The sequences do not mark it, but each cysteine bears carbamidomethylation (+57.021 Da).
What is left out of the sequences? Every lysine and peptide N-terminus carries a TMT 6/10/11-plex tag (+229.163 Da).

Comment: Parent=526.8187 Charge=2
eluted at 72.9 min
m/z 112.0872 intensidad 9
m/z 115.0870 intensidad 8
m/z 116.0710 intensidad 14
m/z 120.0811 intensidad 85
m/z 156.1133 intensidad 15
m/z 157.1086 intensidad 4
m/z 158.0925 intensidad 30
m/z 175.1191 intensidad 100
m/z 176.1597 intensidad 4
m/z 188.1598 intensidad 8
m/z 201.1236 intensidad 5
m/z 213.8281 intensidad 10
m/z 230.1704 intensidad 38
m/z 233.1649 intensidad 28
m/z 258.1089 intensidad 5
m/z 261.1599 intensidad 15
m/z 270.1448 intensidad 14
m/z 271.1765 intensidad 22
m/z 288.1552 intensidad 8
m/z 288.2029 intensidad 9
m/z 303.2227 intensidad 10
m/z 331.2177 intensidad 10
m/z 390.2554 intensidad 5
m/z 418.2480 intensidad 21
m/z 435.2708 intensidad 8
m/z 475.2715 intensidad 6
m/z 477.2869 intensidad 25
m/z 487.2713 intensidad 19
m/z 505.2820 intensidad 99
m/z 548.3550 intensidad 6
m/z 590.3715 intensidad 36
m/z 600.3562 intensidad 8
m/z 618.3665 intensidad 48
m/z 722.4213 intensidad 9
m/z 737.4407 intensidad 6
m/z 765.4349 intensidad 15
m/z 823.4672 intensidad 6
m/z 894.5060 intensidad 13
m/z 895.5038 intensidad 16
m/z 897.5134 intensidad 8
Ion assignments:
- Imm-R-17, 112.09
- Imm-F, 120.08
- y1-18, 157.11
- y1-17, 158.09
- y1, 175.12
- internal-SI, 201.12
- whole tag, 230.17
- internal-IF-28, 233.16
- internal-IF, 261.16
- internal-SSI-18, 270.14
- y2-17, 271.18
- internal-SSI, 288.16
- y2, 288.20
- a1, 303.22
- b1, 331.22
- a2, 390.26
- b2, 418.25
- y3, 435.27
- a3, 477.29
- b3-18, 487.27
- b3, 505.28
- y4, 548.36
- a4, 590.37
- b4-18, 600.36
- b4, 618.37
- y6, 722.42
- a5, 737.44
- b5, 765.43
Peptide call: TSSIFLR (probable, 95%)
Calculated monoisotopic mass: 1051.6229 Da
Intensity explained: 86%
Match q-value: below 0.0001
Neutral mass: 1051.623 Da

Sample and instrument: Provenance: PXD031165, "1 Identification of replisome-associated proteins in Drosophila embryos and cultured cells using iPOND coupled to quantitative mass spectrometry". Taxon: Drosophila melanogaster. Conditions of this sample: material: whole embryos; time: 3-5 h after egg laying (post-MZT); extract: iPOND streptavidin pull-down of EdU-labelled nascent chromatin; multiplexed conditions: EdU pulse and thymidine chase replicates. Cleavage enzyme: trypsin. Frag. method: HCD.